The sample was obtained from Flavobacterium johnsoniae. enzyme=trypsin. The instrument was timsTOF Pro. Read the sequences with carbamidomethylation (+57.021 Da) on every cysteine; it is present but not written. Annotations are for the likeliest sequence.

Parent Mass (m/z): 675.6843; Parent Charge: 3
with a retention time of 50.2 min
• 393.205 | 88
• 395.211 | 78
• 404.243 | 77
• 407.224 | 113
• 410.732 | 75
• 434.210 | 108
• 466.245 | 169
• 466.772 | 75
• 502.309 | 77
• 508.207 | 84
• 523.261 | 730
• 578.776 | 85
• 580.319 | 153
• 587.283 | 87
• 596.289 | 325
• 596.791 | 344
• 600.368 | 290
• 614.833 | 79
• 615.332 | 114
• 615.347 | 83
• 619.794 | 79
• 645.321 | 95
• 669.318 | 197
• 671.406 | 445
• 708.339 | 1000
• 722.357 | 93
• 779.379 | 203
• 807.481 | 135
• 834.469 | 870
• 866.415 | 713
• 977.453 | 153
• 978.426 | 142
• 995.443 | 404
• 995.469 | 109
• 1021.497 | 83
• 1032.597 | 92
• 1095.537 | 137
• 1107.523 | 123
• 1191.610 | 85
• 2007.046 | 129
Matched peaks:
523.261	y5
580.319	b11++
587.283	y12-H2O++
596.289	y12++
596.791	y12++ iso1
600.368	b6
614.833	b12-H2O++
615.332	b12-H2O++ iso1
671.406	b7
708.339	y7
779.379	y8
834.469	b8
866.415	y9
978.426	y10-NH3
995.443	y10
Suggested sequence: KSLALSAYPVESAGQGAYGR (0.98)
Calculated mass: 2024.0327 Da
Intensity explained: 69%
Bond coverage: 8 of 19
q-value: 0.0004
Taxon: Flavobacterium johnsoniae
Precursor neutral mass: 2024.031 Da
Order taken from the database: K1-S6, P9-V10, G14-Q15, G16-R20